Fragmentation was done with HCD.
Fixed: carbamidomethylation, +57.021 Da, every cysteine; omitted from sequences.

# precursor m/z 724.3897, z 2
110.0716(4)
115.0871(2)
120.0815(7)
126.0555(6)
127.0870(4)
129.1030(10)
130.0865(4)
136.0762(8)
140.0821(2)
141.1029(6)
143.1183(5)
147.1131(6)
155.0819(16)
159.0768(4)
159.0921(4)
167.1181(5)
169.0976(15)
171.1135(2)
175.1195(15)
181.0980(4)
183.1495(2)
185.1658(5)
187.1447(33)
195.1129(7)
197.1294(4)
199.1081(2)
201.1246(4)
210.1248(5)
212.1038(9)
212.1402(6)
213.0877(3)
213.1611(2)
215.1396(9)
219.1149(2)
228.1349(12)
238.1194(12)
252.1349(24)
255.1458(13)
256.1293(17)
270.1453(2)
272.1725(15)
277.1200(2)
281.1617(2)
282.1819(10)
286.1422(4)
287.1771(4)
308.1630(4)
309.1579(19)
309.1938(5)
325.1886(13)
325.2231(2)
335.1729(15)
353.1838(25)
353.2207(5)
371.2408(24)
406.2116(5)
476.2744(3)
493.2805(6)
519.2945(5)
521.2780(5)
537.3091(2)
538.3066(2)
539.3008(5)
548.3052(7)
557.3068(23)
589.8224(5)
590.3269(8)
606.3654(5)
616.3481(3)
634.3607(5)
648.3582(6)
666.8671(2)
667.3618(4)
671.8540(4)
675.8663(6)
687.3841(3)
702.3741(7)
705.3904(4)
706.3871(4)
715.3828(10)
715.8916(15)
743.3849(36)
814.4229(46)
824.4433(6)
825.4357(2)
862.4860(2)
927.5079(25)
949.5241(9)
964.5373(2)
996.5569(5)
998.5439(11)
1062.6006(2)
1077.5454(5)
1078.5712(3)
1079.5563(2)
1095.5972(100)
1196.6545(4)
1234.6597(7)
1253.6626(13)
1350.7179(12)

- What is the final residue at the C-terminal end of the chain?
  The residue is arginine (R).

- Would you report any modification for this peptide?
  None to report.

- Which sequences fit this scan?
  PPGTPAIAWGEVPR
Match confidence: very high, 99%

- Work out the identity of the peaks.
  m/z 127.09: int(PG-CO)
m/z 141.10: int(PA-CO)
m/z 155.08: int(PG)
m/z 159.08: int(GT)
m/z 159.09: W immonium
m/z 167.12: a(2)
m/z 169.10: int(PA)
m/z 171.11: int(TP-CO)
m/z 175.12: y(1)
m/z 181.10: int(TP-H2O)
m/z 195.11: b(2)
m/z 197.13: int(VP)
m/z 199.11: int(TP)
m/z 238.12: int(PGT-H2O)
m/z 252.13: b(3)
m/z 255.15: y(2)-NH3
m/z 256.13: int(PGT)
m/z 270.15: int(TPA)
m/z 272.17: y(2)
m/z 282.18: int(PAI)
m/z 286.14: int(GEV)
m/z 325.19: a(4)
m/z 335.17: b(4)-H2O
m/z 353.18: b(4)
m/z 353.22: int(PAIA)
m/z 371.24: y(3)
m/z 493.28: a(6)
m/z 521.28: b(6)
m/z 539.30: y(5)-H2O
m/z 548.31: y(10)²⁺
m/z 557.31: y(5)
m/z 589.82: y(11)-H2O²⁺
m/z 606.37: a(7)
m/z 616.35: b(7)-H2O
m/z 634.36: b(7)
m/z 666.87: y(13)-H2O²⁺
m/z 675.87: y(13)²⁺
m/z 687.38: b(8)-H2O
m/z 705.39: b(8)
m/z 715.38: p-H2O²⁺
m/z 743.38: y(6)
m/z 814.42: y(7)
m/z 927.51: y(8)
m/z 998.54: y(9)
m/z 1077.55: b(11)
m/z 1078.57: y(10)-NH3
m/z 1095.60: y(10)
m/z 1196.65: y(11)
m/z 1253.66: y(12)
m/z 1350.72: y(13)

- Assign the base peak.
  m/z 1095.5972 is y(10): the last 10 residues (PAIAWGEVPR), charge 1+.

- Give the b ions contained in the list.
  b2, b3, b4, b6, b7, b8 and b11.

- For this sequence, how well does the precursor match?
  m/z (calc) = 724.3883; error = +2.0 ppm.

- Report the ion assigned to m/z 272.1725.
  Identity of m/z 272.1725: y(2) - the last 2 residues (PR), charge 1+.